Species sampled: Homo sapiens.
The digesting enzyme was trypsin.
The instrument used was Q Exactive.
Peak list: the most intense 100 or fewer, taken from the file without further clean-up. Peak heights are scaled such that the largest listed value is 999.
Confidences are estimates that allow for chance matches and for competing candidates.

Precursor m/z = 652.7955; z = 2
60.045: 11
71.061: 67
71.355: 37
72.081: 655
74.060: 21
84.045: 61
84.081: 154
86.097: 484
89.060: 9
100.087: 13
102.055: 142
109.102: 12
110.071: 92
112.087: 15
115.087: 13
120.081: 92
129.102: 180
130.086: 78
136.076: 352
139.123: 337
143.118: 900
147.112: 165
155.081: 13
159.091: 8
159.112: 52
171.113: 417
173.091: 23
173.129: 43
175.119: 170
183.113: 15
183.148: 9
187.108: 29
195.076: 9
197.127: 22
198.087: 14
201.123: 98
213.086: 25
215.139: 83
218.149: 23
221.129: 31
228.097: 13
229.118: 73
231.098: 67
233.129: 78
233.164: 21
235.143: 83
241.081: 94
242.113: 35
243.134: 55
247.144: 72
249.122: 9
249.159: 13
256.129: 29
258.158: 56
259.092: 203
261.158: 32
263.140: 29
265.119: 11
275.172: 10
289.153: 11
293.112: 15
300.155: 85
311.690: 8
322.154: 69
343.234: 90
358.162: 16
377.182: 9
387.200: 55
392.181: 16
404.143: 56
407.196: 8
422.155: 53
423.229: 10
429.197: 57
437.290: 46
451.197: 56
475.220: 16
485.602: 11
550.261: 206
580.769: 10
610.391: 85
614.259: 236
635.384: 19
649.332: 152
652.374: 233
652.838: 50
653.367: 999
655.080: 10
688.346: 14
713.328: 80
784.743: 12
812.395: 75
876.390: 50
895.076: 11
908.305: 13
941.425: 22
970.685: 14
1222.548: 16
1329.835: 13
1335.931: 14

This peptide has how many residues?
10 amino acid residues.

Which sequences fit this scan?
AVEEYVYEM(ox)R, very strong

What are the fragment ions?
72.08  V immonium
84.05  E-18 immonium
102.06  E immonium
112.09  R-17 immonium
136.08  Y immonium
143.12  a2
171.11  b2
175.12  y1
201.12  int. VE-28
229.12  int. VE
231.10  int. EE-28
235.14  int. YV-28
241.08  int. EE-18
258.16  y2-64
259.09  int. EE
263.14  int. YV
265.12  int. EY-28
293.11  int. EY
300.16  b3
322.15  y2
358.16  int. VEE
387.20  y3-64
392.18  int. EYV
404.14  int. EEY-18
422.16  int. EEY
429.20  b4
451.20  y3
550.26  y4-64
614.26  y4
649.33  y5-64
713.33  y5
812.40  y6-64
876.39  y6

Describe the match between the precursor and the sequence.
With a calculated m/z of 652.7950, the error comes to +0.8 ppm.

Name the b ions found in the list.
b2, b3 and b4.

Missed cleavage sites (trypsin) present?
None.

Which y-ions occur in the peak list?
y1, y2, y3, y4, y5 and y6.